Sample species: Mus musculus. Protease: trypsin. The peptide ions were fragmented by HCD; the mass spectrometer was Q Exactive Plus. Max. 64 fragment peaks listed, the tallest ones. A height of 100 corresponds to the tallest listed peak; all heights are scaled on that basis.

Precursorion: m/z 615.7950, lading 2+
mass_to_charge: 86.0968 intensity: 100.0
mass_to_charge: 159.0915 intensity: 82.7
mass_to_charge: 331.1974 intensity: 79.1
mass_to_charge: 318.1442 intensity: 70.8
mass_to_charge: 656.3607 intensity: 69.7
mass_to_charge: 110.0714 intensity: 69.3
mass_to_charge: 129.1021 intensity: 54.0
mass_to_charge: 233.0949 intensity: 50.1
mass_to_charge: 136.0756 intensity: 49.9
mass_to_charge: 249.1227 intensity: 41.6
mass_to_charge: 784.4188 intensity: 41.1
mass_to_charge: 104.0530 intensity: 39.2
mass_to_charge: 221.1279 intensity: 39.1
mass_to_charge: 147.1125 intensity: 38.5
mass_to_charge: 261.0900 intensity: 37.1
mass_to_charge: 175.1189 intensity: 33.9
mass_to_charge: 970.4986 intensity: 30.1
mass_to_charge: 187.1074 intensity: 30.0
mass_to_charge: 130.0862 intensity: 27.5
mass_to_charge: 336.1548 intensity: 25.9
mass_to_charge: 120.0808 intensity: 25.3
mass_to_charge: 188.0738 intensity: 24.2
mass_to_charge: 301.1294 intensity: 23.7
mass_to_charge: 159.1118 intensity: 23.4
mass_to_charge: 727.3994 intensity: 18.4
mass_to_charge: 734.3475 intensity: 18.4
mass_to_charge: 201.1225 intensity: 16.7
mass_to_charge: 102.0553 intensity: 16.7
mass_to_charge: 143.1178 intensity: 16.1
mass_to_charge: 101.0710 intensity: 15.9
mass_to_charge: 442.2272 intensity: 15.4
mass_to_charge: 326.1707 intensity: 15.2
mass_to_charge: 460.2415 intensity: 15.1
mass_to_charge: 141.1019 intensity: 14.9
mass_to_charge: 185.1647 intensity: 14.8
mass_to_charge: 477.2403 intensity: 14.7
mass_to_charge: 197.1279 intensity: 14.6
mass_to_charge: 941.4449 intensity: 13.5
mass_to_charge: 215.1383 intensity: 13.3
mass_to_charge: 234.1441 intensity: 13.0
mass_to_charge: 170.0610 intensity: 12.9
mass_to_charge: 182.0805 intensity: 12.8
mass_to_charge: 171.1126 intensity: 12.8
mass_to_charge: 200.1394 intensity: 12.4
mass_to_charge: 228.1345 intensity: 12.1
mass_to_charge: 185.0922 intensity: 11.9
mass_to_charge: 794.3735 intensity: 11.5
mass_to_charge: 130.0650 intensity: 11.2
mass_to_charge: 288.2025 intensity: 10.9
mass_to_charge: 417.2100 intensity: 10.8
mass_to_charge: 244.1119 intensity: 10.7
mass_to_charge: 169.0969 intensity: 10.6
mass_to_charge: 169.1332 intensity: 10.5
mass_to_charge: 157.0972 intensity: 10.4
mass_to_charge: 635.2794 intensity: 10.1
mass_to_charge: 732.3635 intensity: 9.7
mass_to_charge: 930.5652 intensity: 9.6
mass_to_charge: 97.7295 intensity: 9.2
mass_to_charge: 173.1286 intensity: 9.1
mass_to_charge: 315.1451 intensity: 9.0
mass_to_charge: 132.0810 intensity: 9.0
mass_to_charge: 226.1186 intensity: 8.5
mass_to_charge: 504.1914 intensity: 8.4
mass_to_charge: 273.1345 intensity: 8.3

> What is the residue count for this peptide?
It has 11 residues.

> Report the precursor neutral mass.
Mass (neutral) 1229.575 Da, computed as (m/z − 1.00728) × 2.

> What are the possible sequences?
  MEWGAPVEPSK | confident, 99%

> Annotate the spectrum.
102.0553 [immonium E]; 104.0530 [immonium M]; 129.1021 [y1-H2O]; 130.0862 [y1-NH3]; 147.1125 [y1]; 159.0915 [immonium W]; 226.1186 [internal GAP]; 233.0949 [a2]; 234.1441 [y2]; 261.0900 [b2]; 315.1451 [internal WGA]; 326.1707 [internal PVE]; 331.1974 [y3]; 442.2272 [y4-H2O]; 460.2415 [y4]; 477.2403 [y9-NH3^2]; 504.1914 [b4]; 656.3607 [y6]; 727.3994 [y7]; 784.4188 [y8]; 970.4986 [y9]

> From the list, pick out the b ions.
b2 and b4.

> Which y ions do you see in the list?
y1, y2, y3, y4, y6, y7, y8 and y9.

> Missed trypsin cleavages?
Count: 0.

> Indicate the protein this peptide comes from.
Eukaryotic peptide chain release factor GTP-binding subunit ERF3B (Gspt2, Q149F3), residues 110 to 120.